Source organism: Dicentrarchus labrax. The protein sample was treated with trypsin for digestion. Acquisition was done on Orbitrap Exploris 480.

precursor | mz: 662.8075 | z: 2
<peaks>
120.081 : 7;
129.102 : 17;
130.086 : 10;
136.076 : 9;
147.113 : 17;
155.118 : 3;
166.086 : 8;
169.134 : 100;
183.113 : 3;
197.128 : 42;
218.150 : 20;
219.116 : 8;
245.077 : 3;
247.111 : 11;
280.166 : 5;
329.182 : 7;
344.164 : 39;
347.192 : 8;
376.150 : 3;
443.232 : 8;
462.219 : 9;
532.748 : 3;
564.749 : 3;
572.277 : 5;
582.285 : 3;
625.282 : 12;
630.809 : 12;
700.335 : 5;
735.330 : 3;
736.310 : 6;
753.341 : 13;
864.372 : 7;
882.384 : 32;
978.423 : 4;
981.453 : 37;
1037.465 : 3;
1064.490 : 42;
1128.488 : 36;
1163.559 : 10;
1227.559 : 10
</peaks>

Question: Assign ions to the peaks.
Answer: 147.11 y1 +K | 218.15 y2 +A | 347.19 y3 +E | 462.22 y4 +D | 625.28 y5 +Y | 753.34 y6 +Q | 882.38 y7 +E | 981.45 y8 +V | 1128.49 y9 +M[+15.9949] | 564.75 y9 2+ | 1227.56 y10 +V | 197.13 b2 +PV | 344.16 b3 +M[+15.9949] | 443.23 b4 +V | 572.28 b5 +E | 700.34 b6 +Q | 978.42 b8 +YD | 129.10 y1-H2O | 130.09 y1-NH3 | 329.18 y3-H2O | 735.33 y6-H2O | 736.31 y6-NH3 | 864.37 y7-H2O | 1064.49 y9-CH4SO | 532.75 y9-CH4SO 2+ | 1163.56 y10-CH4SO | 280.17 b3-CH4SO | 169.13 a2 | 630.81 parent-CH4SO 2+ | 219.12 internal-VM[+15.9949]-CO | 245.08 internal-DE | 247.11 internal-VM[+15.9949] | 136.08 Y immonium

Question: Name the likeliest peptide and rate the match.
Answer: PVM[+15.9949]VEQYDEAK, 0.99

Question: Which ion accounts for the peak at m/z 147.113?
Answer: m/z: 147.113 | Ion: y1 | Description: the last residue (K), charge 1+

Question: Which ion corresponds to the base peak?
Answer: Ion: a2. m/z: 169.134. Corresponds to the first 2 residues (PV), charge 1+, minus CO.